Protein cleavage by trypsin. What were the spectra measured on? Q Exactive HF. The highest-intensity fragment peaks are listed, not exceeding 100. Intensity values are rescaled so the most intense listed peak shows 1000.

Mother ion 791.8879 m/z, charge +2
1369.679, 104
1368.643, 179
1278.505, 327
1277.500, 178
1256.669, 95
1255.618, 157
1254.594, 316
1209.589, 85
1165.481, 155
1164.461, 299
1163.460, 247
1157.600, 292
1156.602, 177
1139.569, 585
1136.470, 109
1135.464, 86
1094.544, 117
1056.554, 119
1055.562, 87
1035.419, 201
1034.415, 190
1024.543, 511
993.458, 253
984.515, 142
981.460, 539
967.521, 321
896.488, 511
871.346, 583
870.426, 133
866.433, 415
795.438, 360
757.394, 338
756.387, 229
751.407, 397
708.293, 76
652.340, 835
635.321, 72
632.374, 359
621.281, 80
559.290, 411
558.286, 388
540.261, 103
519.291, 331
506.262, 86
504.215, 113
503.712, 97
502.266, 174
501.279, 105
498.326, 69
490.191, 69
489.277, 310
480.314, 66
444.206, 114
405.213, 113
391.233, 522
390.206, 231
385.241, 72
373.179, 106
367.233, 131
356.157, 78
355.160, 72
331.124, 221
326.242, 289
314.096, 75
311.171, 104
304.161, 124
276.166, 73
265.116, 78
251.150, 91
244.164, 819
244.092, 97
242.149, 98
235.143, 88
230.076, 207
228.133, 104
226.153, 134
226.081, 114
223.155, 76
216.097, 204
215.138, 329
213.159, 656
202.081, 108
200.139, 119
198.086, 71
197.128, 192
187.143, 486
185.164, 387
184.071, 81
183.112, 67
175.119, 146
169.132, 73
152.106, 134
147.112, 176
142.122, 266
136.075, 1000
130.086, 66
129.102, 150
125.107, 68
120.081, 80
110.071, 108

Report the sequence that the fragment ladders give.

The precursor m/z of 791.8879 at charge 2+ translates to a neutral mass of 1581.761 Da.

y ladder from the C-terminus, baseline water + proton = 19.018:
y1 147.112: +128.094 = K
y2 244.164: +97.052 = P
y3 391.233: +147.069 = F
y4 519.291: +128.058 = Q
y5 632.374: +113.083 = L/I
y6 795.438: +163.064 = Y
y7 896.488: +101.050 = T
y8 967.521: +71.033 = A
y9 1024.543: +57.022 = G
y10 1139.569: +115.026 = perhaps D
y11 1254.594: +115.025 = D
y12 1368.643: +114.049 = N
The last y ion falls 214.13 short of MH+, which corresponds to perhaps L/I + T (order unknown)

Stepping through the b ions from the N-terminus, beginning from a proton (1.007):
b2 215.138: +214.131 = perhaps L/I + T (order unknown)
b4 444.206: +229.068 = perhaps D + N (order unknown)

Sequence with mass gaps: <214.131>ND<115.026>GATYLQFPK. L = Leu or Ile.

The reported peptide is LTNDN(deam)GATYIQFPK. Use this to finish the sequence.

214.131: LT, 214.132 by calculation
115.026: N(deam), 115.027 by calculation
Its calculated mass is 1581.767 Da, and the precursor gives 1581.761.

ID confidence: 99%
Marked peaks:
147.112	y1+
244.164	y2+
391.233	y3+
519.291	y4+
632.374	y5+
795.438	y6+
896.488	y7+
967.521	y8+
1024.543	y9+
1139.569	y10+
1254.594	y11+
1368.643	y12+
215.138	b2+
444.206	b4+
129.102	y1-H2O+
130.086	y1-NH3+
226.153	y2-H2O+
501.279	y4-H2O+
502.266	y4-NH3+
197.128	b2-H2O+
311.171	b3-H2O+
187.143	a2+
244.092	N(deam)GA internal
331.124	TND internal
405.213	YIQ internal
506.262	TYIQ internal
120.081	imm(F)
136.075	imm(Y)